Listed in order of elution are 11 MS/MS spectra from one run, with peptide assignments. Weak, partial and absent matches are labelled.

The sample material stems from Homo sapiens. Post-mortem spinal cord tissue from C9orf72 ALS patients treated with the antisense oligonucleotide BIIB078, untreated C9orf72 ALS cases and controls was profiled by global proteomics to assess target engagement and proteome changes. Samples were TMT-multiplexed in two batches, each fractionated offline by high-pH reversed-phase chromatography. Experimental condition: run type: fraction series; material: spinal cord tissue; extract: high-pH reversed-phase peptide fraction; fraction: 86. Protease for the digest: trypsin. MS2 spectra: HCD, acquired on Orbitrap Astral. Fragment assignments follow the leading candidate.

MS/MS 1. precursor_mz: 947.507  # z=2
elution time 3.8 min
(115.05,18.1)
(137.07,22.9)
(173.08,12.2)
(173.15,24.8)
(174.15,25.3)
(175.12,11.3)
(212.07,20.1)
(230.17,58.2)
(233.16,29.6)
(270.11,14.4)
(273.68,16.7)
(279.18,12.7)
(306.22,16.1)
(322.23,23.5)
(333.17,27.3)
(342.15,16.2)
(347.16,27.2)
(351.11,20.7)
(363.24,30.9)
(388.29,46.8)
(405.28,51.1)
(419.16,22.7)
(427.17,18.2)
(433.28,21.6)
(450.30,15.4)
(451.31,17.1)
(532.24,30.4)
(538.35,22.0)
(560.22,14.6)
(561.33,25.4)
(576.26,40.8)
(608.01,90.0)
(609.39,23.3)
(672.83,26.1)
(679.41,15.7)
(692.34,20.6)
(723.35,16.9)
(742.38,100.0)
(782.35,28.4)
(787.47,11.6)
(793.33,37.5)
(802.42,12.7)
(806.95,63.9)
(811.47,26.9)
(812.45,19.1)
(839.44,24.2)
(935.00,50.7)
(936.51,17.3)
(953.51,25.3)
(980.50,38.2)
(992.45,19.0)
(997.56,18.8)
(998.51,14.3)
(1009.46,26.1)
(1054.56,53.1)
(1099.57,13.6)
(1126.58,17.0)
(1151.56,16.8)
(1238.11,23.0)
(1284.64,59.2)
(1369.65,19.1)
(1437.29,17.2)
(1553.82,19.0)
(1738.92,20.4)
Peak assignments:
451.31,y1
538.35,y2
609.39,y3
953.51,y6
1054.56,y7
433.28,b1
561.33,b2
839.44,b4
1284.64,b8
936.51,y6-NH3
1151.56,b7-H2O
405.28,a1
Interpretation: [+304.2071]-QQFMTTQDASK[+304.2071] with an M+1 precursor
Est. probability: 99%
Observed mass: 1892.999 Da (M+1 peak)

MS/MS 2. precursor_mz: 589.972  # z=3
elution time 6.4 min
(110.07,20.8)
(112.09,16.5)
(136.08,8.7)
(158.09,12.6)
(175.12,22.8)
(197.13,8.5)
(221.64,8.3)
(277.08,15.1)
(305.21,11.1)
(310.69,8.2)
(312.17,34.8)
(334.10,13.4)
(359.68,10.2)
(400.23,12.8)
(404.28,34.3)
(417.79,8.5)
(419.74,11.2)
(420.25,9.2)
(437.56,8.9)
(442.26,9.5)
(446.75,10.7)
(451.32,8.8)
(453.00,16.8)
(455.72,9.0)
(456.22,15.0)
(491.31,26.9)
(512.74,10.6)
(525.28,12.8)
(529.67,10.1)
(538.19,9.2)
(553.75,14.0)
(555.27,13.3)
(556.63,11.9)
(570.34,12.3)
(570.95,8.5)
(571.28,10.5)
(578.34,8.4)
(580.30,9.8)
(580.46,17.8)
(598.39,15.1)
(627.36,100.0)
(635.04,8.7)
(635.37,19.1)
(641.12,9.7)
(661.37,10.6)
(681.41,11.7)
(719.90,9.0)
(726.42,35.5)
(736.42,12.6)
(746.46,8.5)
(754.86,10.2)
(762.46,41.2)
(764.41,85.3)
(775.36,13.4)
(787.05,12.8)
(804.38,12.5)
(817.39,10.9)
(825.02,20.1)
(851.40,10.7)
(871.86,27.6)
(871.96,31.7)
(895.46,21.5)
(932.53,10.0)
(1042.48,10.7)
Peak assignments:
175.12,y1
400.23,y4
570.34,y6
627.36,y7
726.42,y8
404.28,b1
491.31,b2
578.34,b3
635.37,b4
764.41,b5
895.46,b6
1042.48,b7
158.09,y1-NH3
312.17,y3-NH3
736.42,a5
112.09,imm(R-NH3)
305.21,intact tag
Interpretation: [+304.2071]-VSSGEMM[+15.9949]VGGLAPGR
Est. probability: 75%
Alternatives: [+304.2071]-VSSGEM[+15.9949]MVGGLAPGR, probability 20%
The site of the modification is ambiguous.
Observed mass: 1766.894 Da

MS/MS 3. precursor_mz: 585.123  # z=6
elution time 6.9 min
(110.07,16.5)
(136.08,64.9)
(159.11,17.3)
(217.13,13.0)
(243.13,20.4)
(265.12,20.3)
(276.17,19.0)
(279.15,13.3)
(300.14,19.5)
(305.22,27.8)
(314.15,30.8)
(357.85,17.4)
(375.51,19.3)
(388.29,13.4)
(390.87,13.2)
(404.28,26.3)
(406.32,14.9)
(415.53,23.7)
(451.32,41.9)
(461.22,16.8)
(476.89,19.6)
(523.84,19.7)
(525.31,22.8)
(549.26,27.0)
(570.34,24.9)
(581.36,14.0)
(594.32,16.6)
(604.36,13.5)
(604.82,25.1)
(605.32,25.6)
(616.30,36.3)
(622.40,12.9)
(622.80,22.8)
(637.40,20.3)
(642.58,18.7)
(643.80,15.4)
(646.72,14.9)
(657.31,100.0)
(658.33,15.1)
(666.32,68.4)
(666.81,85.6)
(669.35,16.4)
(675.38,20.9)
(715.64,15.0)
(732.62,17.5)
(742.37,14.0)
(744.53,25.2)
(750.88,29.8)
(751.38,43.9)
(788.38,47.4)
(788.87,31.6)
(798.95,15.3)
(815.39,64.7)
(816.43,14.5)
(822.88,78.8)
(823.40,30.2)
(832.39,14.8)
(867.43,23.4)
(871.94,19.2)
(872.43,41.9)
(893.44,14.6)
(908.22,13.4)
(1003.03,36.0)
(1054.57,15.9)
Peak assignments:
276.17,y2
616.30,y5
604.82,y7^2+
669.35,y8^2+
750.88,y9^2+
815.39,y10^2+
871.94,y11^2+
622.80,b7^2+
415.53,b7^3+
666.32,b8^2+
476.89,b9^3+
788.38,b10^2+
300.14,y5-NH3^2+
742.37,y9-NH3^2+
657.31,b8-H2O^2+
822.88,b11-H2O^2+
872.43,b12-H2O^2+
243.13,int IE
110.07,imm(H)
136.08,imm(Y)
305.22,intact tag
605.32,y7^2+ isotope
666.81,b8^2+ isotope
751.38,y9^2+ isotope
Interpretation: [+304.2071]-RDHC[+57.0215]QWGSPFSVIEYEC[+57.0215]K[+304.2071]PNETR with an M+2 precursor
Est. probability: 99%
Observed mass: 3504.694 Da (M+2 peak)

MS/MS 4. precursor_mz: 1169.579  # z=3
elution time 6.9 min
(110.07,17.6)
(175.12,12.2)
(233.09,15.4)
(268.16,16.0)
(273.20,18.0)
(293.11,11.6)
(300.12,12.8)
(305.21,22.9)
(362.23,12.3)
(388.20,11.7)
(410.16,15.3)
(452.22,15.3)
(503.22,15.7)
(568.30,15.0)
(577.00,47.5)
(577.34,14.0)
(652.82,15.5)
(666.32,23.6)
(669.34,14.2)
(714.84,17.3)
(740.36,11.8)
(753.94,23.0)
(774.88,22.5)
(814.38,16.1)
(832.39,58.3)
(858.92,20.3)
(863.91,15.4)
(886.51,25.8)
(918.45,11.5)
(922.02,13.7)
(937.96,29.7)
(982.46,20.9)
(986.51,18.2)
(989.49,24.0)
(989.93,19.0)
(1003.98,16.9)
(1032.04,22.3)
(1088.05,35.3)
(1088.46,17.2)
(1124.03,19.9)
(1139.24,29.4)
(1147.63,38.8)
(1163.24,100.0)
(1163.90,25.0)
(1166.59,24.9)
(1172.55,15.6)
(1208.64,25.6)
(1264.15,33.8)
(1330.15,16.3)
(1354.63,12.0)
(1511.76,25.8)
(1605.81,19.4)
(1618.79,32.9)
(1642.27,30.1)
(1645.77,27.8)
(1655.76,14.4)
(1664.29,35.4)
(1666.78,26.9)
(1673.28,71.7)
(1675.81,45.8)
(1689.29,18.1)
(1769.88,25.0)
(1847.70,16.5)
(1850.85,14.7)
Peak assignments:
175.12,y1
1208.64,y7
669.34,y8^2+
666.32,b8^2+
714.84,b9^2+
937.96,b13^2+
1645.77,b11-NH3
110.07,imm(H)
305.21,intact tag
Interpretation: [+304.2071]-RDHC[+57.0215]QWGSPFSVIEYEC[+57.0215]K[+304.2071]PNETR with an M+3 precursor
Est. probability: 55%
Observed mass: 3505.715 Da (M+3 peak)

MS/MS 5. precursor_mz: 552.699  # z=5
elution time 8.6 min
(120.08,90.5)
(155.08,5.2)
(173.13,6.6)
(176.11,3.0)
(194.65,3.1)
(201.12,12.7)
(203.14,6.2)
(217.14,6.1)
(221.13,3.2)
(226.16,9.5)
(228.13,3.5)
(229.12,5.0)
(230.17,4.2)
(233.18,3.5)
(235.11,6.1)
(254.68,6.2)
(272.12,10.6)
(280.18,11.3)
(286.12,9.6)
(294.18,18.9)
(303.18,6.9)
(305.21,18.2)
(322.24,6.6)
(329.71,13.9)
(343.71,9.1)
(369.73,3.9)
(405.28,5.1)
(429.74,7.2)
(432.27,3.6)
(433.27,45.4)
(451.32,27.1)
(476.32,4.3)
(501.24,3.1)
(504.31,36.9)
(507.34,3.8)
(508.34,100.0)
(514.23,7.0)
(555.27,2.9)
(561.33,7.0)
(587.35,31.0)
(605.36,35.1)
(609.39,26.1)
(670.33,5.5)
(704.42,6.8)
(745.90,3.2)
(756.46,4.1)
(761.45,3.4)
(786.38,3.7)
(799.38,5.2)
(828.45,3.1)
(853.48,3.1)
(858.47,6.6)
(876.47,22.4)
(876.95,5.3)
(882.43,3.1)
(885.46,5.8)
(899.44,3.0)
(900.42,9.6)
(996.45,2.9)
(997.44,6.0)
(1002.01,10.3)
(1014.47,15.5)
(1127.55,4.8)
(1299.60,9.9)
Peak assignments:
451.32,y1
226.16,y1^2+
508.34,y2
254.68,y2^2+
609.39,y3
756.46,y4
828.45,y12^2+
885.46,y13^2+
433.27,b1
504.31,b2
605.36,b3
704.42,b4
761.45,b5
876.47,b6
1002.01,b16^2+
369.73,y4-H2O^2+
853.48,y5-H2O
876.95,y13-NH3^2+
587.35,b3-H2O
858.47,b6-H2O
405.28,a1
476.32,a2
155.08,int PG
173.13,int TV-CO
201.12,int TV
228.13,int IN
229.12,int DI
272.12,int VGD
286.12,int PGM
501.24,int NTER
514.23,int PGMLD
120.08,imm(F)
305.21,intact tag
Interpretation: [+304.2071]-QATVGDINTERPGMLDFTGK[+304.2071] with an M+1 precursor
Est. probability: 99%
Observed mass: 2758.459 Da (M+1 peak)

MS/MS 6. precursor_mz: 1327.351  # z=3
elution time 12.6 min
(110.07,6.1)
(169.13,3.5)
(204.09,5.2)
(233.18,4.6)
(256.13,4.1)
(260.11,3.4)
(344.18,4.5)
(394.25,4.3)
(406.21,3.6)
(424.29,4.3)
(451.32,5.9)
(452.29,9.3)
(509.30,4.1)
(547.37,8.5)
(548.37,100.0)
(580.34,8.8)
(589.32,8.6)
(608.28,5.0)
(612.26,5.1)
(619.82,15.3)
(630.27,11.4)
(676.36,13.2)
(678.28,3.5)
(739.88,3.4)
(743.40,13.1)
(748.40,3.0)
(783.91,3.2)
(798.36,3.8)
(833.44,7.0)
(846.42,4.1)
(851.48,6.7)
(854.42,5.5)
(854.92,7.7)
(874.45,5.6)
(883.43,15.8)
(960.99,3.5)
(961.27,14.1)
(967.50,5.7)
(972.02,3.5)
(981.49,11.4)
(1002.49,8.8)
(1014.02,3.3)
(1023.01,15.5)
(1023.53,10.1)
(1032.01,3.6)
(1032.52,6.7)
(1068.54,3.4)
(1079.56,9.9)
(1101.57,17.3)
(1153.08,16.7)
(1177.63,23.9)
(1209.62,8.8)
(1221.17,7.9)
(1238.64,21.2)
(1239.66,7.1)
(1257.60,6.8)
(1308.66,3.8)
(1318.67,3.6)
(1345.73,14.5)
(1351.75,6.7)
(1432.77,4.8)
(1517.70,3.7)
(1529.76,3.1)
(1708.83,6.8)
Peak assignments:
451.32,y1
548.37,y2
851.48,y5
1177.63,y9
589.32,y9^2+
1345.73,y11
1432.77,y12
452.29,b1
509.30,b2
580.34,b3
743.40,b4
874.45,b5
1002.49,b6
1101.57,b7
1238.64,b8
619.82,b8^2+
676.36,b9^2+
1708.83,b12
854.92,b12^2+
883.43,b13^2+
981.49,b15^2+
1032.01,b16^2+
1153.08,b18^2+
1209.62,b19^2+
846.42,b12-NH3^2+
1023.01,b16-H2O^2+
1023.53,b16-NH3^2+
1079.56,b17-H2O^2+
1308.66,b21-H2O^2+
424.29,a1
256.13,int SPA
260.11,int MQ
344.18,int TIE
110.07,imm(H)
1032.52,b16^2+ isotope
Interpretation: [+304.2071]-FGAYMQVHIQNDGPVTIELESPAPGTATSDPK[+304.2071] with an M+1 precursor
Est. probability: 99%
Observed mass: 3979.031 Da (M+1 peak)

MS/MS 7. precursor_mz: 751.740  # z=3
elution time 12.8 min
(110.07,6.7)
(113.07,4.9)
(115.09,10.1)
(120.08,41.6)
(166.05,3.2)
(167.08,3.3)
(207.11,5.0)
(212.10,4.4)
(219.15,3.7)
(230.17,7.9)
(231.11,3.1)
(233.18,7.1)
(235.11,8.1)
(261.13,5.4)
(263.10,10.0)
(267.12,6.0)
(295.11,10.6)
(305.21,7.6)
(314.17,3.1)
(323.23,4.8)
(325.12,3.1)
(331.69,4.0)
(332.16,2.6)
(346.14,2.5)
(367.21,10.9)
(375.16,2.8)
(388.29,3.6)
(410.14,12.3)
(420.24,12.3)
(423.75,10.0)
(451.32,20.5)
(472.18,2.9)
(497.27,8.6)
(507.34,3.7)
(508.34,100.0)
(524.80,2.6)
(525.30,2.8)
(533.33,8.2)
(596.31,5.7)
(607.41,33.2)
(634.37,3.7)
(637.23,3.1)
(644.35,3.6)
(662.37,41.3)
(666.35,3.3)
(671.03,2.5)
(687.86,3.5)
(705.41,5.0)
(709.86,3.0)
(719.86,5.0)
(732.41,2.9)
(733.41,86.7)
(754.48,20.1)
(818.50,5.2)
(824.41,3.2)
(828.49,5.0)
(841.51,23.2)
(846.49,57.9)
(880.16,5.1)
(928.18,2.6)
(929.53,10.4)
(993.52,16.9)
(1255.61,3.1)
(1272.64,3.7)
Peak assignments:
451.32,y1
508.34,y2
607.41,y3
754.48,y4
841.51,y5
420.24,b1
533.33,b2
662.37,b3
733.41,b4
846.49,b5
993.52,b6
1255.61,b8
644.35,b3-H2O
828.49,b5-H2O
929.53,b6-CH4SO
634.37,a3
705.41,a4
818.50,a5
207.11,int SF-CO
235.11,int SF
261.13,int LM[+15.9949]
263.10,int FD
267.12,int M[+15.9949]F-CO
295.11,int M[+15.9949]F
314.17,int LEA
332.16,int ALM[+15.9949]
410.14,int M[+15.9949]FD
120.08,imm(F)
305.21,intact tag
Interpretation: [+304.2071]-DLEALM[+15.9949]FDRSFVGK[+304.2071] with an M+1 precursor
Est. probability: 90%
Observed mass: 2252.198 Da (M+1 peak)

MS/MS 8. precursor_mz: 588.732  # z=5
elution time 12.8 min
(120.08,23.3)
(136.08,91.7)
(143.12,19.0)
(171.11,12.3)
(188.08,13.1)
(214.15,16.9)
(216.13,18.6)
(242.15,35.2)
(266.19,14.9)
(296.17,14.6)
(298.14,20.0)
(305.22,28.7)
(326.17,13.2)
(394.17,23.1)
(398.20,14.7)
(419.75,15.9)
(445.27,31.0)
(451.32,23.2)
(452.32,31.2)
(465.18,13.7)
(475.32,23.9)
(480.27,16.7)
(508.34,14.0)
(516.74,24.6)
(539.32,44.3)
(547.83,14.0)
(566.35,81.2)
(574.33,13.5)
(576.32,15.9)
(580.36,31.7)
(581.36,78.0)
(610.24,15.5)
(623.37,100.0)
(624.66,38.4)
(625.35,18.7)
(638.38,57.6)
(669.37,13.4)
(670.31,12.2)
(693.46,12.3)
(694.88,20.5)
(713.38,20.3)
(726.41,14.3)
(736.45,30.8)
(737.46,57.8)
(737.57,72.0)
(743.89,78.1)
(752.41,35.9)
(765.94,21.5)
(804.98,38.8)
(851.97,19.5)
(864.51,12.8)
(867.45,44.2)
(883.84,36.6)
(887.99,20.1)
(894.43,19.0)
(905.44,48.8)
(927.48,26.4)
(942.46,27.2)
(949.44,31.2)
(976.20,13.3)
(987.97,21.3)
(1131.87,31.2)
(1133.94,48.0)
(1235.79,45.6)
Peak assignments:
451.32,y1
566.35,y2
623.37,y3
736.45,y4
864.51,y5
475.32,b2
638.38,b3
737.46,b4
752.41,b12-NH3^2+
242.15,int IAG
298.14,int PAE
136.08,imm(Y)
305.22,intact tag
Interpretation: [+304.2071]-GIYVTRVSEGGPAEIAGLQIGDK[+304.2071] with an M+1 precursor
Est. probability: 50%
Alternatives: [+304.2071]-GIYVTRVSEGGPAEIAGLQ[+0.9840]IGDK[+304.2071], probability 30%
Either deamidation, or the instrument picked a heavier isotope.
Observed mass: 2938.624 Da (M+1 peak)

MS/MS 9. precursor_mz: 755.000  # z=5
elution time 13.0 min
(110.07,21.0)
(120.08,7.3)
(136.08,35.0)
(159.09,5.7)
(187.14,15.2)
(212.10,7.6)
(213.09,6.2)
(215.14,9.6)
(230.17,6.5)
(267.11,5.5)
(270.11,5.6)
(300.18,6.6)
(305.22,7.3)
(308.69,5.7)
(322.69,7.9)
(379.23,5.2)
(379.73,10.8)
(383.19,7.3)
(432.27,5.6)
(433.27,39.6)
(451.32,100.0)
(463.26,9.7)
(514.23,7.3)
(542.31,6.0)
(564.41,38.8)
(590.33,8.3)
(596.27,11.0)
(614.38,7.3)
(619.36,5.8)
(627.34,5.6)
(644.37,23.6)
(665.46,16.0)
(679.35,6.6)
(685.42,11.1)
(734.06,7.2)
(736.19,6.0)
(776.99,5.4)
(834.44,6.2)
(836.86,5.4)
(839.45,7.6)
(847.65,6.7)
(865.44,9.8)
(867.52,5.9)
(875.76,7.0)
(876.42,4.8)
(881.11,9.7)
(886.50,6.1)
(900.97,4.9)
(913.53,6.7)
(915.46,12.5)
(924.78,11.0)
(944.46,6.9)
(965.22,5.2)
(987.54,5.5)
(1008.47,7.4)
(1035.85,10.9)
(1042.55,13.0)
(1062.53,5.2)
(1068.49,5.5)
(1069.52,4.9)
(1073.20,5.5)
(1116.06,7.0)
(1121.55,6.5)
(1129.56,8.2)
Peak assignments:
451.32,y1
564.41,y2
665.46,y3
433.27,b1
644.37,b3
886.50,b5
987.54,b6
1129.56,b16^2+
867.52,y5-H2O
627.34,b3-NH3
187.14,int TI-CO
212.10,int PN
215.14,int TI
267.11,int EH
110.07,imm(H)
136.08,imm(Y)
159.09,imm(W)
305.22,intact tag
Interpretation: [+304.2071]-QPNLETINLEWDHPEHPNGIMIGYTLK[+304.2071] with an M+3 precursor
Est. probability: 85%
Observed mass: 3769.964 Da (M+3 peak)

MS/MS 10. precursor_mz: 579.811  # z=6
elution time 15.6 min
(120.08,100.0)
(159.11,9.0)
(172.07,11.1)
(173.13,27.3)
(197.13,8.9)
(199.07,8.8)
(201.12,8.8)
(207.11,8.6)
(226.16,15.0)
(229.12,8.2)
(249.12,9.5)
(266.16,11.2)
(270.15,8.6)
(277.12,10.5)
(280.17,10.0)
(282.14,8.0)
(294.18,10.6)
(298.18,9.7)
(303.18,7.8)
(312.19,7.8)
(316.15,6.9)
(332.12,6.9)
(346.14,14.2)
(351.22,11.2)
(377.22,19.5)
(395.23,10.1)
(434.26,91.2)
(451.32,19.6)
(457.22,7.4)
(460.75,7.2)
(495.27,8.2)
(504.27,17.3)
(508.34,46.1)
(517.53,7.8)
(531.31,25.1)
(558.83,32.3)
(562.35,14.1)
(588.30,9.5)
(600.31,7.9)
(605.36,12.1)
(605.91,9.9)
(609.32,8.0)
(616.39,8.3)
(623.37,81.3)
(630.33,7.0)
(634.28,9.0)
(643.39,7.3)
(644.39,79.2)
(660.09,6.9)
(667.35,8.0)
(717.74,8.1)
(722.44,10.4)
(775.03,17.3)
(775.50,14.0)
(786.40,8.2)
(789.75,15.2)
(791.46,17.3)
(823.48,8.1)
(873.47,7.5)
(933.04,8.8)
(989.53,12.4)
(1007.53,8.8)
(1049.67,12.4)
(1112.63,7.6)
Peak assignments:
451.32,y1
226.16,y1^2+
508.34,y2
623.37,y3
312.19,y3^2+
722.44,y4
823.48,y5
558.83,y8^2+
434.26,b1
531.31,b2
644.39,b3
791.46,b4
1007.53,b6
605.36,y3-H2O
989.53,b6-H2O
616.39,a3
172.07,int GN
173.13,int VT-CO
197.13,int PV
201.12,int VT
229.12,int LD
249.12,int FE-CO
277.12,int FE
280.17,int PVT-H2O
282.14,int SPP
294.18,int PPV
298.18,int PVT
316.15,int ESV
395.23,int PPVT
609.32,int PPVTVN[+0.9840]
120.08,imm(F)
Interpretation: [+304.2071]-EPLFESVTSLDSFGNLEVSPPVTVN[+0.9840]GK[+304.2071] with an M+2 precursor
Est. probability: 85%
Observed mass: 3472.822 Da (M+2 peak)

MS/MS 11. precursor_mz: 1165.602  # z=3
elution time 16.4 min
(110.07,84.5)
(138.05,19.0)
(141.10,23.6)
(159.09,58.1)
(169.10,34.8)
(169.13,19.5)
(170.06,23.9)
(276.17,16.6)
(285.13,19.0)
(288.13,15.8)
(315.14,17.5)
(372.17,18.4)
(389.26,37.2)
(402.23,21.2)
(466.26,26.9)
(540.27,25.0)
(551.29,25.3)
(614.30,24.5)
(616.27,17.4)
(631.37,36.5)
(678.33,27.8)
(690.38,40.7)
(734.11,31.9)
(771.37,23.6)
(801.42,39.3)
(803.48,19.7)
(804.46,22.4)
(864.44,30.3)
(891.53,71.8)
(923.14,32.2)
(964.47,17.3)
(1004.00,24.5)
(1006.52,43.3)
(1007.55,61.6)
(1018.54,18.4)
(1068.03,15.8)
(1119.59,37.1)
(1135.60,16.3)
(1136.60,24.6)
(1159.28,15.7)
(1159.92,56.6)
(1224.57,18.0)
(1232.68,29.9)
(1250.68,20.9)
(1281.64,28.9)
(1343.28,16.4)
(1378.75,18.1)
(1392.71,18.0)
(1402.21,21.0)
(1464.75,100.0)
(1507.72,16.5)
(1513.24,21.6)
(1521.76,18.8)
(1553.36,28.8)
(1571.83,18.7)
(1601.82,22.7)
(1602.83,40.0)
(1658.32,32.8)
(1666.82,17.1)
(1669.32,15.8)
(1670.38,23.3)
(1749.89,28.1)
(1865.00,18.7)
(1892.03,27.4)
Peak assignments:
276.17,y2
389.26,y3
631.37,y5
891.53,y7
1135.60,y9
1464.75,y12
1601.82,y13
801.42,y13^2+
1281.64,y22^2+
1402.21,y24^2+
690.38,b3
1018.54,b6
1119.59,b7
1232.68,b8
1521.76,y26-NH3^2+
1006.52,b15-NH3^2+
372.17,int EIE
110.07,imm(H)
1136.60,y9 isotope
1602.83,y13 isotope
Interpretation: [+304.2071]-EQQLQSTLQQAQGFHSEIEDFLLELTR with an M+2 precursor
Est. probability: 90%
Observed mass: 3493.784 Da (M+2 peak)